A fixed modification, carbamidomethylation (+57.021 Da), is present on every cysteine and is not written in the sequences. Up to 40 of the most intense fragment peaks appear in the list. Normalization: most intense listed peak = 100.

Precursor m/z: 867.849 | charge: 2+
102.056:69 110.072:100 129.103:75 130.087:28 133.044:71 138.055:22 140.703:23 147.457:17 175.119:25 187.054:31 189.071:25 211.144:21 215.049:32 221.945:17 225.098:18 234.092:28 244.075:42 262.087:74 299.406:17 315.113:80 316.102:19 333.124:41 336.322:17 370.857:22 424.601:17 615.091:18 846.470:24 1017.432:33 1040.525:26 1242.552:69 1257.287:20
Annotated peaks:
m/z 175.119: y(1)+
m/z 1017.432: y(8)+
m/z 1242.552: y(10)+
m/z 262.087: b(2)+
m/z 333.124: b(3)+
m/z 244.075: b(2)-H2O+
m/z 315.113: b(3)-H2O+
m/z 133.044: a(1)+
m/z 234.092: a(2)+
m/z 225.098: internal SH
m/z 110.072: imm. H
Best match: CTACPQGCLQCSHR
Certainty: strong
Other possibilities: none
Elemental formula: C65H107N25O23S4 | Matched intensity: 52% | Protein's organism: Homo sapiens | Measured neutral mass: 1733.683 Da | Stretches of unproven order: C1-T2, P5-Q6, G7-H13

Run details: Derived from Homo sapiens. The proteins underwent trypsin digestion. Instrument: Q Exactive, HCD.